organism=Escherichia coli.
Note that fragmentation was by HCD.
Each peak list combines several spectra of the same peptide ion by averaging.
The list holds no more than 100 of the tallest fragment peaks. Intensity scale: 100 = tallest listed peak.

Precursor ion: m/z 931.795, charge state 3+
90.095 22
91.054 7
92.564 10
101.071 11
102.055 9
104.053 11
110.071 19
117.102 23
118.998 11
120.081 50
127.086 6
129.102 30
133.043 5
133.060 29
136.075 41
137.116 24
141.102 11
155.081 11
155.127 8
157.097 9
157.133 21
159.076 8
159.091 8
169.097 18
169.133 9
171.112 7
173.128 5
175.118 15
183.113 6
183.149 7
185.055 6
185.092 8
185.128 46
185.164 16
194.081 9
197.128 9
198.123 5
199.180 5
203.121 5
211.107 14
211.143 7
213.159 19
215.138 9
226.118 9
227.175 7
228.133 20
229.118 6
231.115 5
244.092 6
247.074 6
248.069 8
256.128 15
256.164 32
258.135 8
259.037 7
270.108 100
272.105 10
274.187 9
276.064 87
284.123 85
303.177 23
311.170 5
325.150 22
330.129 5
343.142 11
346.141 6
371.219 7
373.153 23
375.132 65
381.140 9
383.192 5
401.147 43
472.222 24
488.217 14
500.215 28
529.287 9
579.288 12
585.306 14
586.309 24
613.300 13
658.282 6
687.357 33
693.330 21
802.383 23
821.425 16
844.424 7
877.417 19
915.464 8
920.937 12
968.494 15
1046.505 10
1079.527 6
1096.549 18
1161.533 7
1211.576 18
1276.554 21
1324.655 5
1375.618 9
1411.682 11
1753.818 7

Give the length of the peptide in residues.
Residue count: 25.

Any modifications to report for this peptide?
No, none.

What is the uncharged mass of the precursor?
2792.363 Da, which is the difference m/z − 1.00728 multiplied by 3.

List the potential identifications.
- VQPGDMVLLSPACASLDQFKNFEQR (prob. 99%)

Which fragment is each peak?
175.12: y1 +R | 303.18: y2 +Q | 579.29: y4 +FE | 693.33: y5 +N | 821.43: y6 +K | 968.49: y7 +F | 1096.55: y8 +Q | 1211.58: y9 +D | 1324.66: y10 +L | 1411.68: y11 +S | 1753.82: y15 | 877.42: y15(2+) | 920.94: y16(2+) +S | 228.13: b2 +VQ | 1079.53: y8-NH3 | 211.11: b2-NH3 | 101.07: Imm-Q | 102.06: Imm-E | 104.05: Imm-M | 120.08: Imm-F

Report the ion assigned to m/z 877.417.
m/z 877.417 is assigned as y15(2+), that is, the last 15 residues (PACASLDQFKNFEQR), charge 2+.

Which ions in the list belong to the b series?
b2.

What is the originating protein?
UDP-N-acetylmuramoylalanine--D-glutamate ligase (murD, P14900), residues 402 to 426.

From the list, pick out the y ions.
y1, y2, y4, y5, y6, y7, y8, y9, y10, y11, y15 and y16.